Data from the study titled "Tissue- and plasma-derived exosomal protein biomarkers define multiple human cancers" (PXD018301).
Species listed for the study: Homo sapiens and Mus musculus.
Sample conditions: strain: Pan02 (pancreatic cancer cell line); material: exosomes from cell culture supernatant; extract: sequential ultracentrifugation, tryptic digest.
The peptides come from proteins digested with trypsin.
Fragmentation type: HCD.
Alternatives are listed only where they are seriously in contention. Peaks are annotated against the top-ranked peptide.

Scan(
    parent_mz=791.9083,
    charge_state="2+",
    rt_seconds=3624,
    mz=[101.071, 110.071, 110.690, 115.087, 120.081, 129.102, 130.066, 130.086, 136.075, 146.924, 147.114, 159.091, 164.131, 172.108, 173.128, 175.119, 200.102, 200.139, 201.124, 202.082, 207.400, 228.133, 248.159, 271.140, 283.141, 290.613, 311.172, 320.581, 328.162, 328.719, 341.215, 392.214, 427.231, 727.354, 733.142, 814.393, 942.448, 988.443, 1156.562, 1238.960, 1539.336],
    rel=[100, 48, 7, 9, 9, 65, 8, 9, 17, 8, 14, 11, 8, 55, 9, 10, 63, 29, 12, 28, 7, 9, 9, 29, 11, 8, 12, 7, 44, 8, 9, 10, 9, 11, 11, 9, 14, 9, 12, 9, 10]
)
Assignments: y1 (147.114), y2 (248.159), y7 (727.354), y8 (814.393), y9 (942.448), y11 (1156.562), b2 (200.102), b3 (328.162), b4 (427.231), y1-H2O (129.102), y1-NH3 (130.086), a1 (101.071), a2 (172.108), int. VT-CO (173.128), int. QV-CO (200.139), int. VT (201.124), int. QV (228.133), imm F (120.081)
Best hit: [Carbamidomethyl]-AAQVTIQSSGTFSTK (likely)
Measured neutral mass: 1581.802 Da